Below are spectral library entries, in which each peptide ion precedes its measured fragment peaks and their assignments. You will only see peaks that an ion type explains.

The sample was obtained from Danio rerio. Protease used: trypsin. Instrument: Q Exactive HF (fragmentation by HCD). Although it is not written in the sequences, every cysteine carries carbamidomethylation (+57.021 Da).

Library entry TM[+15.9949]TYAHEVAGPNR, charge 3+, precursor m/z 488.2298
110.072;70 (imm H),175.120;64 (y1),185.093;43 (b2-CH4SO),249.091;25 (b2),440.224;42 (y8^2)
443.238;47 (y4),475.744;27 (y9^2),514.274;100 (y5),557.276;25 (y10^2),607.803;50 (y11^2)
613.345;69 (y6),742.388;64 (y7),879.449;31 (y8)
Assignment confidence: 99%